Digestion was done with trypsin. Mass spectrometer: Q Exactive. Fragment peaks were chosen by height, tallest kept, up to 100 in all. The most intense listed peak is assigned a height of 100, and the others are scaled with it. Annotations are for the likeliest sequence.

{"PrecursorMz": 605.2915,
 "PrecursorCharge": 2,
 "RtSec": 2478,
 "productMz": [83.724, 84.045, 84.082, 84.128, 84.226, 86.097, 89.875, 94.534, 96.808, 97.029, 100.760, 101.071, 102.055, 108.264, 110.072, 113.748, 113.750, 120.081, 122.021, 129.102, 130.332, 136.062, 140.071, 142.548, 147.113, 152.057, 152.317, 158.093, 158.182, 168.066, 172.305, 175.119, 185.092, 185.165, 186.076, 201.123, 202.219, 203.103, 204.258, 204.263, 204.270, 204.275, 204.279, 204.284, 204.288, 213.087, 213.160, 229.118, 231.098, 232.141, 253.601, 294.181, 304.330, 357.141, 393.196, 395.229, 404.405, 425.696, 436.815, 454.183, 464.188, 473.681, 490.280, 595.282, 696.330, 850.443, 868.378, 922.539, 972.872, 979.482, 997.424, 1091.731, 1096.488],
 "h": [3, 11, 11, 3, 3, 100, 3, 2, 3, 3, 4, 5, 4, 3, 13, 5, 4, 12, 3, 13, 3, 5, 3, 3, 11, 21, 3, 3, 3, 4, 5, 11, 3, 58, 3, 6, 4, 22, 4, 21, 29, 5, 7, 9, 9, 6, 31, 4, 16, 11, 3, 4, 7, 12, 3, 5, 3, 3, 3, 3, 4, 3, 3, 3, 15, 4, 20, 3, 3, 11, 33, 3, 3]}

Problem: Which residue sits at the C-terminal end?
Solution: Arginine (R).

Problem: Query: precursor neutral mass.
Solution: From (m/z − 1.00728) × 2 we get 1208.568 Da.

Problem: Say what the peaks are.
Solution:
175.119: y1
232.141: y2
595.282: y5
696.330: y6
868.378: y8
997.424: y9
1096.488: y10
213.160: b2
158.093: y1-NH3
185.165: a2
201.123: int VE-CO
229.118: int VE
84.045: E-H2O immonium
86.097: L/I immonium
102.055: E immonium
120.081: F immonium

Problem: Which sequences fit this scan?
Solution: IVEGDTSFEGR (0.99)

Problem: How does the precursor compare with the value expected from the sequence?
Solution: The calculated m/z comes out at 605.2909, for an error of +0.9 ppm.